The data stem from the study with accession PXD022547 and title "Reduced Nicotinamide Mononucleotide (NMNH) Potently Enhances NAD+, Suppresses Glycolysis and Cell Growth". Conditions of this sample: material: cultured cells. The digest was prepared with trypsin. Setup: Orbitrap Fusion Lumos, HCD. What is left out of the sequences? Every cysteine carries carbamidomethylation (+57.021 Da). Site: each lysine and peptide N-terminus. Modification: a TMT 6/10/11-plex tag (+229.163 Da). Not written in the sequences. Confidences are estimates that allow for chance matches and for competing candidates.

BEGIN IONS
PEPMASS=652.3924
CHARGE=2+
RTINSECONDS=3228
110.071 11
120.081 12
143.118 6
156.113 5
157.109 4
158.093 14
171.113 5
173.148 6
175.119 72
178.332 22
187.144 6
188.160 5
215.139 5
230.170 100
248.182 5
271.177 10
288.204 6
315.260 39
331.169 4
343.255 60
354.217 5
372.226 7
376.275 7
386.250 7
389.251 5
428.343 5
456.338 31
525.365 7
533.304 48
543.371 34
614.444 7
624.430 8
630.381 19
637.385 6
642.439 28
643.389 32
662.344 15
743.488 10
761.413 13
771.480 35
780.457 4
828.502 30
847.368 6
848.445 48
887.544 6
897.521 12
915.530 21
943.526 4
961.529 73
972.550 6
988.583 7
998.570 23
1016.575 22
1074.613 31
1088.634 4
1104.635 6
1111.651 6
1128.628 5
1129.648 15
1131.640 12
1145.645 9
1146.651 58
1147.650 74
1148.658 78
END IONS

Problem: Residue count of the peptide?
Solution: Length: 10 residues.

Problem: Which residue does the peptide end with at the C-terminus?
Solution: Arginine, symbol R.

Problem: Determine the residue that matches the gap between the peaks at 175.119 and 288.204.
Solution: Gap: 113.085 | Match: leucine or isoleucine (L/I) | Residue mass: 113.084

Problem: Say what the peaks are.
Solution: y1 (175.119), y2 (288.204), y3 (389.251), y5 (533.304), y6 (662.344), y7 (761.413), y8 (848.445), y9 (961.529), b1 (343.255), b2 (456.338), b3 (543.371), b4 (642.439), b5 (771.480), b6 (828.502), b7 (915.530), b8 (1016.575), y1-H2O (157.109), y1-NH3 (158.093), y2-NH3 (271.177), y3-NH3 (372.226), y9-H2O (943.526), b3-H2O (525.365), b4-H2O (624.430), b7-H2O (897.521), b8-H2O (998.570), b9-H2O (1111.651), a1 (315.260), a2 (428.343), a4 (614.444), a5 (743.488), a7 (887.544), a8 (988.583), parent-H2O++ (643.389), internal TL-CO (187.144), internal TL (215.139), cleaved tag (230.170)

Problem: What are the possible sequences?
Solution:
1. LLSVEGSTLR (99%)

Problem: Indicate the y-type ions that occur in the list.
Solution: y1, y2, y3, y5, y6, y7, y8 and y9.

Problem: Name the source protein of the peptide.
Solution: Unconventional myosin-Ic (MYO1C, O00159), residues 341 to 350.